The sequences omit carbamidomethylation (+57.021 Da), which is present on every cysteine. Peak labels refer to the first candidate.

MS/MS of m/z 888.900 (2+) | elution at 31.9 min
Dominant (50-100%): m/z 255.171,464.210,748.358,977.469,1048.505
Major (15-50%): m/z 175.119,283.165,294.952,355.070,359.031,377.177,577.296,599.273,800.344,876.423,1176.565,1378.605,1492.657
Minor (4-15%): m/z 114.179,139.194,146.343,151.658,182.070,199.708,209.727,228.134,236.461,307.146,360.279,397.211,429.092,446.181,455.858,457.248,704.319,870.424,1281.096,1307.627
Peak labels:
y(1) +R: 175.119
y(3) +SD: 377.177
y(4) +S: 464.210
y(5) +I: 577.296
y(7) +GN: 748.358
y(8) +Q: 876.423
y(9) +T: 977.469
y(10) +A: 1048.505
y(11) +Q: 1176.565
y(13) +SD: 1378.605
y(14) +N: 1492.657
b(7): 800.344
int(IN): 228.134
Rank 1: [Acetyl]-EINSDQATQGNISSDR
Confidence: 99%
Backbone bonds with an ion: 11 of 15
Protein's organism: Homo sapiens
Observed mass: 1775.785 Da

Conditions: Sample: Homo sapiens. The enzyme used for digestion was trypsin. Dissociation method: HCD.